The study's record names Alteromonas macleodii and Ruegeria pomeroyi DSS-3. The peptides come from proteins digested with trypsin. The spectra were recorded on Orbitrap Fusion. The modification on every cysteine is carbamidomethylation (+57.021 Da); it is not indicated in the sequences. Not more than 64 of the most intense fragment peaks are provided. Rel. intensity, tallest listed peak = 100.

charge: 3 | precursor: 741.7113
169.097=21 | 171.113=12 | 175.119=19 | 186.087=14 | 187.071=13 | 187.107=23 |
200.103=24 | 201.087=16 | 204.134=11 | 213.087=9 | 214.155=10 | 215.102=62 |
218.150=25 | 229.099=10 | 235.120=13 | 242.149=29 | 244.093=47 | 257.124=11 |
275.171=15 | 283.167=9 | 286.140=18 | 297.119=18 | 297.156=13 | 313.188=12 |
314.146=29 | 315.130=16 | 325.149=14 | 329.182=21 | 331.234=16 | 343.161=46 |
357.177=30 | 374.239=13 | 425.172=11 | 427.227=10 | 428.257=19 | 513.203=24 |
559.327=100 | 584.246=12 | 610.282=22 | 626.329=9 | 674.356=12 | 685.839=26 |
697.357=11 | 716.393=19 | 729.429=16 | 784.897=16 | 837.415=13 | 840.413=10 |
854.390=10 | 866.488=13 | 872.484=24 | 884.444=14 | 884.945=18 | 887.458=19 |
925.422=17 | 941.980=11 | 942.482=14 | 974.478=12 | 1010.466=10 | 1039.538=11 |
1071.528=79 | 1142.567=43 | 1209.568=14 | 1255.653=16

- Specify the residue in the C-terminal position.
  K, lysine.

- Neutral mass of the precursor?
  The calculation (m/z − 1.00728) × 3 returns 2222.112 Da.

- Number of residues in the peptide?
  The peptide has 21 residues.

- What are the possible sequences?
  VDAGIAQGQQIAPHYDPMLAK [0.99]

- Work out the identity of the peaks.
  int AP = 169.097; int GI = 171.113; int QG = 186.087; int DA = 187.071; a2+ = 187.107; int AQ = 200.103; int DP = 213.087; int QI-CO = 214.155; b2+ = 215.102; y2+ = 218.150; int PM = 229.099; int PH = 235.120; int QI = 242.149; int DAG = 244.093; int QQ = 257.124; b3+ = 286.140; int IAQ = 313.188; int QGQ = 314.146; b4-H2O+ = 325.149; y3+ = 331.234; b4+ = 343.161; int DAGI = 357.177; int GQQI = 427.227; y5+ = 559.327; y6+ = 674.356; y14++ = 784.897; y7+ = 837.415; b9+ = 840.413; y16++ = 884.444; y16++ M+1 = 884.945; y8+ = 974.478; y9+ = 1071.528; y10+ = 1142.567; y11+ = 1255.653